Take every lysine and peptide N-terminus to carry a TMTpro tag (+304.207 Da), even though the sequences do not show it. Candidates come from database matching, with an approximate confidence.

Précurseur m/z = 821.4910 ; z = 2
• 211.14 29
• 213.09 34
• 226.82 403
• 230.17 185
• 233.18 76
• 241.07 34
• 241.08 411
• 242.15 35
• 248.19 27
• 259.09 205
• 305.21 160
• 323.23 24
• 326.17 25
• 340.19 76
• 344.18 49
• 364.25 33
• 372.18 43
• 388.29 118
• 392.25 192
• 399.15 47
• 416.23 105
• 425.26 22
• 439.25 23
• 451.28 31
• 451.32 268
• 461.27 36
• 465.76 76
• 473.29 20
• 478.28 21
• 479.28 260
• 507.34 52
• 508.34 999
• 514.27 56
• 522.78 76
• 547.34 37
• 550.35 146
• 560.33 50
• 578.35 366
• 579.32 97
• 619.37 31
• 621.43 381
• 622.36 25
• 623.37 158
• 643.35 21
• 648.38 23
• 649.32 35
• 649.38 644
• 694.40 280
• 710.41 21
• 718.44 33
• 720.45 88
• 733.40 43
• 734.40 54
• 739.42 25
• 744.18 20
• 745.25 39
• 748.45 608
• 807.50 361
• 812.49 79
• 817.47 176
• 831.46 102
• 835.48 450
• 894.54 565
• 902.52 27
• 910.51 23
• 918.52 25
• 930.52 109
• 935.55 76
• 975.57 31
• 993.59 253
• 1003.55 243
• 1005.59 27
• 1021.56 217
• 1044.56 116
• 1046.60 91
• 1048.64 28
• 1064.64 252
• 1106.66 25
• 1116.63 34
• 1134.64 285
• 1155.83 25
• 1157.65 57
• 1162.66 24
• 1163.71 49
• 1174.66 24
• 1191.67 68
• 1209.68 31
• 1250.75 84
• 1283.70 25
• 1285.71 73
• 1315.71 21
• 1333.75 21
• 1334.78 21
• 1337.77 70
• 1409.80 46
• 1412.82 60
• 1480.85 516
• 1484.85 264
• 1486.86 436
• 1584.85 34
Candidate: SSVAVSWIGK
Confidence: almost certain
Mods: only the fixed ones | Calculated mass: 1640.9747 Da | Intensity explained: 55% | Cleavages seen: 9 of 9
Peaks accounted for:
y1	451.32
y2	508.34
y3	621.43
y4	807.50
y5	894.54
y7	1064.64
y8	1163.71
y9	1250.75
b1	392.25
b2	479.28
b3	578.35
b4	649.38
b5	748.45
b6	835.48
b7	1021.56
b8	1134.64
b9	1191.67
b2-H2O	461.27
b3-H2O	560.33
b6-H2O	817.47
b7-H2O	1003.55
b8-H2O	1116.63
a1	364.25
a2	451.28
a3	550.35
a5	720.45
a8	1106.66
prec-H2O²⁺	812.49
intact tag	305.21

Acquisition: The proteins underwent trypsin digestion. Instrument | Orbitrap Fusion Lumos.